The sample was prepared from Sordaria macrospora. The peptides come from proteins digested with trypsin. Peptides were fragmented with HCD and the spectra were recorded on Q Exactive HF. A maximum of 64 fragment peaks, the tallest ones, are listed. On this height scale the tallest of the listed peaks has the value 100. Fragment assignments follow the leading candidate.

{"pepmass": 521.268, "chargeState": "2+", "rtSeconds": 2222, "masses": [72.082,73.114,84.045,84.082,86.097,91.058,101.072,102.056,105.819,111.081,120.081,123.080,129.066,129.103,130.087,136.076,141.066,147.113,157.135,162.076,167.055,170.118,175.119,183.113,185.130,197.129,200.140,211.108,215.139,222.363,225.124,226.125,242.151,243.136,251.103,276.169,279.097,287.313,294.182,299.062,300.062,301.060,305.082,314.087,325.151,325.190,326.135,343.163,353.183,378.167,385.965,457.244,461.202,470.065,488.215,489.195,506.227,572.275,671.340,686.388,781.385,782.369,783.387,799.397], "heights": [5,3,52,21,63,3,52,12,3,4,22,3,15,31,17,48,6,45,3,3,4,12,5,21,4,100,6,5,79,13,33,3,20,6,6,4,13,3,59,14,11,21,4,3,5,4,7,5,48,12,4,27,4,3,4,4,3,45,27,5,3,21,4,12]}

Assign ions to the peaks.
215.139  a2
86.097  immonium L/I
294.182  y2
101.072  immonium Q
84.045  immonium E-H2O
136.076  immonium Y
353.183  b3-H2O
572.275  y4
147.113  y1
225.124  b2-H2O
129.103  y1-H2O
457.244  y3
671.340  y5
120.081  immonium F
84.082  immonium K-NH3
782.369  y6-NH3
242.151  internal-LQ
130.087  y1-NH3
279.097  internal-DY
799.397  y6
102.056  a1
378.167  internal-VDY
251.103  internal-DY-CO
243.136  b2
72.082  immonium V
343.163  internal-QVD
276.169  y2-H2O
506.227  internal-QVDY
781.385  y6-H2O
226.125  b2-H2O iso1

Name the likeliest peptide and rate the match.
- ELQVDYFK | secure

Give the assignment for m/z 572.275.
That peak, m/z 572.275, is y4: the last 4 residues (DYFK), charge 1+.

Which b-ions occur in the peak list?
b2.

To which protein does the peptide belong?
asparagine--tRNA ligase (SMACR_02218, A0A8S8ZUV0), residues 225 to 232.